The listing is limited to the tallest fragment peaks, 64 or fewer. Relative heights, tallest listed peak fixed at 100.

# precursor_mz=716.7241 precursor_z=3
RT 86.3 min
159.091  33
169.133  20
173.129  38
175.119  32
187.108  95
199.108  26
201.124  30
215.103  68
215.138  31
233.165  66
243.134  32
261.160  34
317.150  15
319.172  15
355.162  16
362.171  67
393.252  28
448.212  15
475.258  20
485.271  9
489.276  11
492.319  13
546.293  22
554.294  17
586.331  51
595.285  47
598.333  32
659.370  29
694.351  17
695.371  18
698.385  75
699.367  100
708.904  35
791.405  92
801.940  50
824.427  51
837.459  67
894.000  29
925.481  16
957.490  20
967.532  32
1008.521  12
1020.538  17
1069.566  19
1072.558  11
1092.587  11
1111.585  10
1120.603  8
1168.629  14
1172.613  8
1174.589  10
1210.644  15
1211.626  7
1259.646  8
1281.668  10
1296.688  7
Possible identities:
* DVFLAWVASRNPNSVVFVK, firm, 99%
Molecular formula: C101H154N26O26 | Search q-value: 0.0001 | From protein: TOX high mobility group box family member 4 (Tox4, Q8BU11) | Order not fixed by the main ion series: D1-V2, A8-N11, P12-V15, F17-K19
Peak assignments: 393.25 is y3 +FVK; 492.32 is y4 +V; 659.37 is y12^2; 708.90 is y13^2 +V; 801.94 is y14^2 +W; 837.46 is y15^2 +A; 894.00 is y16^2 +L; 967.53 is y17^2 +F; 215.10 is b2 +DV; 362.17 is b3 +F; 475.26 is b4 +L; 546.29 is b5 +A; 1259.65 is b11; 187.11 is a2; 159.09 is immonium W

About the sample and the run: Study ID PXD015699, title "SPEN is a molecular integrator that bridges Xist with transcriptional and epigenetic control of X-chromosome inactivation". The sample was taken from Mus musculus. Digestion protease: trypsin. Instrument = Q Exactive HF-X; fragmentation = HCD.